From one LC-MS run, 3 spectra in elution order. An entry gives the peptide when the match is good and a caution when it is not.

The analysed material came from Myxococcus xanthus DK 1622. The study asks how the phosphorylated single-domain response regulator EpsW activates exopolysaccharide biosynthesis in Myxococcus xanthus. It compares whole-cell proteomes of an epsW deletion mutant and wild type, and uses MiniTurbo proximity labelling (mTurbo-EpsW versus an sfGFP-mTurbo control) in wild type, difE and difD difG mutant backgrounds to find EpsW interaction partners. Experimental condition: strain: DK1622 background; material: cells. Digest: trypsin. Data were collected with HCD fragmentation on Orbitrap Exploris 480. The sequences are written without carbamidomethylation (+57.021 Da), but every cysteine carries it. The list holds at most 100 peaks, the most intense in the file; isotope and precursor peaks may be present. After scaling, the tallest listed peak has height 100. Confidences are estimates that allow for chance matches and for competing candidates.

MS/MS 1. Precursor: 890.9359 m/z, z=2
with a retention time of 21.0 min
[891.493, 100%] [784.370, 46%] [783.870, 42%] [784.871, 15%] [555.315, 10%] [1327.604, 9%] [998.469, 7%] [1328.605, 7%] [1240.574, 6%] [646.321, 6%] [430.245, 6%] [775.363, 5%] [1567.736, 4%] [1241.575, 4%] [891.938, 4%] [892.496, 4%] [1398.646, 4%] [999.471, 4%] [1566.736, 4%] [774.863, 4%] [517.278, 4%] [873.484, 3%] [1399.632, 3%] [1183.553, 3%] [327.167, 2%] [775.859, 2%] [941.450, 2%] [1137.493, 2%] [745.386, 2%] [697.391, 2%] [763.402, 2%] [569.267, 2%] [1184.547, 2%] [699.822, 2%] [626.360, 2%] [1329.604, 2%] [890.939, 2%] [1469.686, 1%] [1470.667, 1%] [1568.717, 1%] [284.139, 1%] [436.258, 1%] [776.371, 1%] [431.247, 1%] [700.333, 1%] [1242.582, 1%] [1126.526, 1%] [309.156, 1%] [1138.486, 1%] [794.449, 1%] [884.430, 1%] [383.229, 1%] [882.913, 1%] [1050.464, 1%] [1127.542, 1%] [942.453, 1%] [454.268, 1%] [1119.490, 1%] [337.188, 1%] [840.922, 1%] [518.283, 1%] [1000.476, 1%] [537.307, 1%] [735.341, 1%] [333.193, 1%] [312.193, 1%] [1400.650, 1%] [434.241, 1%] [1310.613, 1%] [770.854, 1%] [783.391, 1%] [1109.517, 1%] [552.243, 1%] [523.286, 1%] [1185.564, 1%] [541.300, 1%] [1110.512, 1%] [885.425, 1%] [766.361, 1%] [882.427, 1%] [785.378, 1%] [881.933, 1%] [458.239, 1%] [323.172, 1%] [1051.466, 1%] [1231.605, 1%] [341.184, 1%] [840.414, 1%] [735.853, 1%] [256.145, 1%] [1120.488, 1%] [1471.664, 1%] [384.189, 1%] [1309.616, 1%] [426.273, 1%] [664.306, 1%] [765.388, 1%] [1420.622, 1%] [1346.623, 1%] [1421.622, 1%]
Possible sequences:
#1 TLPAASGGQGGGN(-nh3)GGVSPWK (prob. 0.70)
#2 something else (prob. 0.30)
What each peak is: 256.145 = int PW-CO, 284.139 = int PW, 312.193 = b3+, 327.167 = int PAAS, 333.193 = y2+, 341.184 = int GVSP, 383.229 = b4+, 384.189 = int PAASG, 426.273 = a5+, 430.245 = y3+, 431.247 = y3+ 13C, 436.258 = b5-H2O+, 454.268 = b5+, 517.278 = y4+, 518.283 = y4+ 13C, 523.286 = b6-H2O+, 541.300 = b6+, 664.306 = y15++, 699.822 = y16++, 735.341 = y17++, 765.388 = b9-H2O+, 774.863 = y18-H2O++, 775.363 = y18-NH3++, 775.859 = y18-NH3++ 13C, 783.870 = y18++, 784.370 = y18++ 13C, 784.871 = y18++ 13C2, 785.378 = y18++ 13C3, 840.414 = b10+, 881.933 = parent-H2O++, 882.427 = parent-H2O++ 13C, 884.430 = y9+, 885.425 = y9+ 13C, 890.939 = parent++, 941.450 = y10+, 942.453 = y10+ 13C, 998.469 = y11+, 999.471 = y11+ 13C, 1000.476 = y11+ 13C2, 1126.526 = y12+, 1183.553 = y13+, 1184.547 = y13+ 13C, 1240.574 = y14+, 1241.575 = y14+ 13C, 1242.582 = y14+ 13C2, 1327.604 = y15+, 1328.605 = y15+ 13C, 1329.604 = y15+ 13C2, 1398.646 = y16+, 1469.686 = y17+, 1566.736 = y18+, 1567.736 = y18+ 13C

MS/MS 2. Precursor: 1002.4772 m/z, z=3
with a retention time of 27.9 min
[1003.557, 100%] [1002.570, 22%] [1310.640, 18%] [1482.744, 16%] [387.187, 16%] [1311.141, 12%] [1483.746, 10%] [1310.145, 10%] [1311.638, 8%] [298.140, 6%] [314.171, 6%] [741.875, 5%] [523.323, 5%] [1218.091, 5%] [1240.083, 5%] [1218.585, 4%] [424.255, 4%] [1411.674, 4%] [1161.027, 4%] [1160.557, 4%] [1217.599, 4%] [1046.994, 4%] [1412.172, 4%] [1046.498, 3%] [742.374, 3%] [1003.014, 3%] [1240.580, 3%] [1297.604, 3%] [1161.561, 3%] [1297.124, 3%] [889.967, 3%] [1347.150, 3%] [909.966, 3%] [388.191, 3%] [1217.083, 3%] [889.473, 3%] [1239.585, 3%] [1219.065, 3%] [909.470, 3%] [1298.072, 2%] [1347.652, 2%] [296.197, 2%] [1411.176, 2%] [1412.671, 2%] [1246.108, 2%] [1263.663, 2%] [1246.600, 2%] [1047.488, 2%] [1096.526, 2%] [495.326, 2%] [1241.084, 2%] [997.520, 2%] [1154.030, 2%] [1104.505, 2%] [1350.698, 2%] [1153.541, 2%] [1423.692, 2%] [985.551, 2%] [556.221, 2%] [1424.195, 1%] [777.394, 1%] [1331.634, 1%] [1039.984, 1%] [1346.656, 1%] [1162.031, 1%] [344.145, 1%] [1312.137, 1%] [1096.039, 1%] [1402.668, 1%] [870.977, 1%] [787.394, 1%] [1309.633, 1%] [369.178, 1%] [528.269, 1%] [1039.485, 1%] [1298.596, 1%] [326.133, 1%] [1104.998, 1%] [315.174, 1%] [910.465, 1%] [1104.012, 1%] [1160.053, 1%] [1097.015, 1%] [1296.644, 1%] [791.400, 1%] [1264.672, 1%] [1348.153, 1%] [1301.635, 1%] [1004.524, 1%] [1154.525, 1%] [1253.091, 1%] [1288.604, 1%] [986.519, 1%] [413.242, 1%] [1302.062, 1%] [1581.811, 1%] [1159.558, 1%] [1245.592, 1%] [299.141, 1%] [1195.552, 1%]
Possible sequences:
#1 AIEVDPTEAEAHRDAALCQLELGEPEAA (prob. 0.90)
Calculated monoisotopic mass: 3004.4084 Da
From protein: Tetratricopeptide repeat protein (MXAN_3218, Q1D7F6)
What each peak is: 298.140 = int PEA, 299.141 = int PEA 13C, 314.171 = b3+, 315.174 = b3+ 13C, 344.145 = int EVD, 369.178 = y4-H2O+, 387.187 = y4+, 388.191 = y4+ 13C, 413.242 = b4+, 528.269 = b5+, 1039.485 = b19++, 1039.984 = b19++ 13C, 1096.039 = b20++, 1160.557 = b21++, 1217.083 = b22++, 1239.585 = y23++, 1240.083 = y23++ 13C, 1240.580 = y23++ 13C2, 1241.084 = y23++ 13C3, 1245.592 = b23++, 1288.604 = y24-NH3++, 1297.124 = y24++, 1301.635 = b24-NH3++, 1310.145 = b24++, 1310.640 = b24++ 13C, 1311.141 = b24++ 13C2, 1311.638 = b24++ 13C3, 1346.656 = y25++, 1347.150 = y25++ 13C, 1347.652 = y25++ 13C2, 1348.153 = y25++ 13C3, 1402.668 = b13-NH3+, 1411.176 = y26++, 1411.674 = y26++ 13C, 1412.172 = y26++ 13C2, 1412.671 = y26++ 13C3

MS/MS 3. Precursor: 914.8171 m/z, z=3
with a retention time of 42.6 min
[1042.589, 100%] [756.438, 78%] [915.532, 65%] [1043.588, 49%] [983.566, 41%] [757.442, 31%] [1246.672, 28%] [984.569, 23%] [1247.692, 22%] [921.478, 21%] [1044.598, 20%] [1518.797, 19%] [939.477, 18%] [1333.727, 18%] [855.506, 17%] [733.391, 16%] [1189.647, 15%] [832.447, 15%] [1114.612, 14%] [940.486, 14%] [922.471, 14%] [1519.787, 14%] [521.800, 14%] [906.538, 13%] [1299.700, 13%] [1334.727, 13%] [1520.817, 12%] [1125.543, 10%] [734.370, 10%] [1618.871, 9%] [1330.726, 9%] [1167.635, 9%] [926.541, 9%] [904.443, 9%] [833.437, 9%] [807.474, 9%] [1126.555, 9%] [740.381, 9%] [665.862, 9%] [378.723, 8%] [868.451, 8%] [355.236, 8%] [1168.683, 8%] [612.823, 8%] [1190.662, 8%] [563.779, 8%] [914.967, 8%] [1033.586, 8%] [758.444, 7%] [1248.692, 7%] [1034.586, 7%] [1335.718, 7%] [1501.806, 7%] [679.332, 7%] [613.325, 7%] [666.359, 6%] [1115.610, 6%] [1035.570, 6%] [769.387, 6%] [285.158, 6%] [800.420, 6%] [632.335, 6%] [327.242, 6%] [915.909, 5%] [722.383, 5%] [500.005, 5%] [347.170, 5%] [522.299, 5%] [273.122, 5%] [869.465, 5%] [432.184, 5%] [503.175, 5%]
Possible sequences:
#1 QPVEELATAWVGQSGFPLVTATLDGR (prob. 0.90)
Calculated monoisotopic mass: 2741.4024 Da
From protein: Aminopeptidase (MXAN_6822, Q1CXD4)
What each peak is: 273.122 = int GQS, 285.158 = int VGQ, 347.170 = y3+, 521.800 = y10++, 522.299 = y10++ 13C, 632.335 = y6+, 679.332 = b6-NH3+, 722.383 = y14-H2O++, 733.391 = y7+, 800.420 = y16-H2O++, 832.447 = y8+, 868.451 = b8+, 921.478 = b9-H2O+, 939.477 = b9+, 940.486 = b9+ 13C, 1042.589 = y10+, 1043.588 = y10+ 13C, 1044.598 = y10+ 13C2, 1125.543 = b10+, 1126.555 = b10+ 13C, 1189.647 = y11+, 1246.672 = y12+, 1333.727 = y13+, 1334.727 = y13+ 13C, 1518.797 = y15+, 1519.787 = y15+ 13C